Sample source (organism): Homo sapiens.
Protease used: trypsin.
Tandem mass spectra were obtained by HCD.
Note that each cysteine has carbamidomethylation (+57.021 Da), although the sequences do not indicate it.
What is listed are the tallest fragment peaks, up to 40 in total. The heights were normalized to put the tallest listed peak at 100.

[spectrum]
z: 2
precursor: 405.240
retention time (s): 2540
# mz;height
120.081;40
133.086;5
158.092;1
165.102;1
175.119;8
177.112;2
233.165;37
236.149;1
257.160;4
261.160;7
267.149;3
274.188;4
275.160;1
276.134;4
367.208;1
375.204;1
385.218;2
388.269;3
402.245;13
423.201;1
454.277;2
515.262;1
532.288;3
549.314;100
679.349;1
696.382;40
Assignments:
| m/z | ion |
|---|---|
| 175.119 | y1 |
| 274.188 | y2 |
| 402.245 | y3 |
| 549.314 | y4 |
| 275.160 | y4(2+) |
| 696.382 | y5 |
| 261.160 | b2 |
| 158.092 | y1-NH3 |
| 257.160 | y2-NH3 |
| 385.218 | y3-NH3 |
| 532.288 | y4-NH3 |
| 679.349 | y5-NH3 |
| 233.165 | a2 |
| 276.134 | int. FQ |
| 375.204 | int. FQV |
| 423.201 | int. FFQ |
| 120.081 | Imm-F |
Ranked matches:
- LFFQVR: 90%
Modifications: none
Molecular formula: C40H60N10O8
Calculated mass: 808.4596 Da
Backbone bonds with an ion: 5 of 5
Measured neutral mass: 808.465 Da